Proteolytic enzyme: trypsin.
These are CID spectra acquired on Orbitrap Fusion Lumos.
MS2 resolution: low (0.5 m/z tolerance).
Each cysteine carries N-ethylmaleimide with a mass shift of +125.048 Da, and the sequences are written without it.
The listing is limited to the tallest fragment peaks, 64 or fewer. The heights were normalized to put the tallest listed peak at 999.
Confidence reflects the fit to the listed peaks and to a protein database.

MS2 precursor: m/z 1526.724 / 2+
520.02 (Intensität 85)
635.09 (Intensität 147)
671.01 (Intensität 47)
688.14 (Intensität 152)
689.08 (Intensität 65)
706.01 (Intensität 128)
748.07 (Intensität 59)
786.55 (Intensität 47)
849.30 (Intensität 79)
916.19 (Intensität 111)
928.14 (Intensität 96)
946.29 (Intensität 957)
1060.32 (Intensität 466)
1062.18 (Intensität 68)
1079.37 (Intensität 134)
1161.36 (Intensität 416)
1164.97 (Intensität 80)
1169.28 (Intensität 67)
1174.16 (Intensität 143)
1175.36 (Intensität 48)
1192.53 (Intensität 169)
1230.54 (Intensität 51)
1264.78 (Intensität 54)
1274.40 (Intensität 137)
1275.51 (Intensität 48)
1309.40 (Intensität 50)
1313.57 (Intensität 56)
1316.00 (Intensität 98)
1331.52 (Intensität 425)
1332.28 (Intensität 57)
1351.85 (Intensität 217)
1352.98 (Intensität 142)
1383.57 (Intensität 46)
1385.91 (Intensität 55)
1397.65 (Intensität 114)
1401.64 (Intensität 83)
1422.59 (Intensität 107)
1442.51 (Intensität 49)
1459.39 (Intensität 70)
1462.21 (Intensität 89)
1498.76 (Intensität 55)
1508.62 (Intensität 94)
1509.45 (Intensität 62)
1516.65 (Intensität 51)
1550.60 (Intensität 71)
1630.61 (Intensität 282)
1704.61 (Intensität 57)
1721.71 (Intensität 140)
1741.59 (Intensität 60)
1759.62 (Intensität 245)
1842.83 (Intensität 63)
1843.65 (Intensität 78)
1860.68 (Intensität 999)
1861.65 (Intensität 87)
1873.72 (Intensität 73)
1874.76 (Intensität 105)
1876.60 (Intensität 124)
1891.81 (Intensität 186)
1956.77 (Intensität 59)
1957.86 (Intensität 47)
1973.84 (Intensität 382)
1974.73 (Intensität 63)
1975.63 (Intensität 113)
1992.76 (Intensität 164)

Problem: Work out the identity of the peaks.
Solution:
520.02 y4
635.09 y5
748.07 y6
849.30 y7
946.29 y8
1060.32 y9
1161.36 y10
1274.40 y11
1331.52 y12
1516.65 y14
1630.61 y15
1759.62 y16
1860.68 y17
1973.84 y18
1174.16 y21^2+
1230.54 y22^2+
1316.00 y24^2+
1397.65 y25^2+
1462.21 y26^2+
706.01 b6
916.19 b8
1079.37 b9
1192.53 b10
1422.59 b12
1721.71 b15
1891.81 b17
1992.76 b18
1313.57 y12-H2O
1442.51 y13-NH3
1741.59 y16-H2O
1842.83 y17-H2O
1843.65 y17-NH3
1956.77 y18-NH3
1164.97 y21-H2O^2+
688.14 b6-H2O
1062.18 b9-NH3
1704.61 b15-NH3
1873.72 b17-H2O
1874.76 b17-NH3
1508.62 a13
1861.65 y17 isotope
1957.86 y18-NH3 isotope

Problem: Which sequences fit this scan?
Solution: EEYGNIPIYITENGQGLTNPTLDDTER
Reliability: 0.99

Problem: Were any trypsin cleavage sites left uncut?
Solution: None were missed.

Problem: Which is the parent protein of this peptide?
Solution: Lactase/phlorizin hydrolase (Lct, F8VPT3), residues 1266 to 1292.

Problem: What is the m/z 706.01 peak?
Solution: m/z: 706.01 | Ion: b6 | Description: the first 6 residues (EEYGNI), charge 1+

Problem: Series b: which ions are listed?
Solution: b6, b8, b9, b10, b12, b15, b17 and b18.